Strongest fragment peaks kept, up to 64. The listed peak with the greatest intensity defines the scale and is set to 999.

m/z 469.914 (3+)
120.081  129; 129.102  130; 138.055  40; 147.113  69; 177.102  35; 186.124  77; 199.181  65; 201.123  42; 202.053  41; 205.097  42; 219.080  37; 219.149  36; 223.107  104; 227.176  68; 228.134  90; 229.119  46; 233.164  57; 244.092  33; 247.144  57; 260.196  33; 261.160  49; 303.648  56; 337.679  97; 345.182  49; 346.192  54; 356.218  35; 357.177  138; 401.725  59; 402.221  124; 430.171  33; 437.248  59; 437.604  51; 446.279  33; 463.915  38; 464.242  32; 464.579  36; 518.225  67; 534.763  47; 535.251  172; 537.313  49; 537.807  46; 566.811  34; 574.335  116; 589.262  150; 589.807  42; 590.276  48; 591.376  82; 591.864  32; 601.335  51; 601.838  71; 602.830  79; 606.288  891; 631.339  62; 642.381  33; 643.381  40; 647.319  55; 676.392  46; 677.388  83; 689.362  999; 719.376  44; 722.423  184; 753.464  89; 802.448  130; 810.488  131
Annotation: 147.113 y1+ +K, 260.196 y2+ +L, 446.279 y3+ +W, 574.335 y4+ +Q, 689.362 y5+ +D, 345.182 y5++, 802.448 y6+ +I, 401.725 y6++, 437.248 y7++ +A, 535.251 b4+, 606.288 b5+ +A, 303.648 b5++, 719.376 b6+ +I, 129.102 y1-H2O+, 518.225 b4-NH3+, 589.262 b5-NH3+, 463.915 precursor-H2O+++, 464.242 precursor-NH3+++, 201.123 internal-ID-CO, 229.119 internal-ID, 244.092 internal-EN, 357.177 internal-IDQ, 430.171 internal-DQW, 464.579 precursor-NH3+++ isotope
Proposed sequence: KYENAIDQWLK, firm
PTMs: none | Calculated monoisotopic mass: 1406.7194 Da | Bond coverage: 7 of 10 | Precursor neutral mass: 1406.720 Da | Order not shown by the fragments: K1-N4

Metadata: Spectra were acquired by HCD fragmentation. Origin: chemical peptide synthesis.